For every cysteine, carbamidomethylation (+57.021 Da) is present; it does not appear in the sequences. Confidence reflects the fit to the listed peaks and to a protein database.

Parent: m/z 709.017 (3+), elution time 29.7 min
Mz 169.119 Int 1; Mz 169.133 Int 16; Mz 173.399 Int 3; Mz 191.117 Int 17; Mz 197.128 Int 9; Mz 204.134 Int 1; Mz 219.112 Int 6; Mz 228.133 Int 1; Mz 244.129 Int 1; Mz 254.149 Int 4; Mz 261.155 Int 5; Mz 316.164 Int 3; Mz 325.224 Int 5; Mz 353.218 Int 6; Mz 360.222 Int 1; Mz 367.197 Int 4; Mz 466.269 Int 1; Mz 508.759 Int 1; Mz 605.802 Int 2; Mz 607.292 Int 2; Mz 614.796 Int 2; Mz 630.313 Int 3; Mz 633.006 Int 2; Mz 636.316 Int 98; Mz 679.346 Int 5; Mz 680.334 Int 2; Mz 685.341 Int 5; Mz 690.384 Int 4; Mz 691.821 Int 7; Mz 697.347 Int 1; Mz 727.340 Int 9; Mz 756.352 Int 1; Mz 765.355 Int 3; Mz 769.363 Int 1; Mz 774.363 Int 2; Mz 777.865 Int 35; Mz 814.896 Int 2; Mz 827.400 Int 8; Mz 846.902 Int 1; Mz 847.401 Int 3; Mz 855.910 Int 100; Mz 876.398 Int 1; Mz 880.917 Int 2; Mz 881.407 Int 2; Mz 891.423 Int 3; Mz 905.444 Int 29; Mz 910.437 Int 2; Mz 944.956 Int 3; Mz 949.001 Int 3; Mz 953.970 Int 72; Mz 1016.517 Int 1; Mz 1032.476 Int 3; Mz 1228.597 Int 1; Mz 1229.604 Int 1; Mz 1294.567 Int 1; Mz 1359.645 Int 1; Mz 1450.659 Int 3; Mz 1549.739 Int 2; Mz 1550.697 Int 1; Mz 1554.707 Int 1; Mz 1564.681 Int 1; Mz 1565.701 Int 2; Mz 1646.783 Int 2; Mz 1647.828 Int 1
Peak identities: y2 (261.155), y3 (360.222), y6 (679.346), y8 (891.423), y10++ (605.802), y12++ (691.821), y13++ (727.340), y14 (1554.707), y14++ (777.865), y15++ (827.400), y16++ (855.910), y17++ (905.444), y18++ (953.970), y18+++ (636.316), y19+++ (685.341), b2 (219.112), b3 (316.164), y2-NH3 (244.129), y16-H2O++ (846.902), y16-NH3++ (847.401), y18-H2O++ (944.956), b16-H2O (1646.783), a2 (191.117), int PV-CO (169.133), int PV (197.128), int PVG (254.149), int PVGV (353.218)
Putative IDs: {"AFPVGVTAGDRYPDMSTVNK": "secure, 99%"}
Mods: none
Formula: C93H145N25O30S
Calculated mass: 2124.0310 Da
Cleavages seen: 13 of 19
From protein: General stress protein 69 (yhdN3, A0A0D8FR33)
Protein positions: 307-326

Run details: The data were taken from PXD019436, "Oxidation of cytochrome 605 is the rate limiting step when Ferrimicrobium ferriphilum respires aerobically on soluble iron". Source organism: Ferrimicrobium acidiphilum DSM 19497. Sample details: run type: fraction series; strain: DSM 19497; material: cells; fraction: basic reverse phase fraction 10. The peptides come from proteins digested with trypsin. Run on Orbitrap Fusion, fragmented with HCD.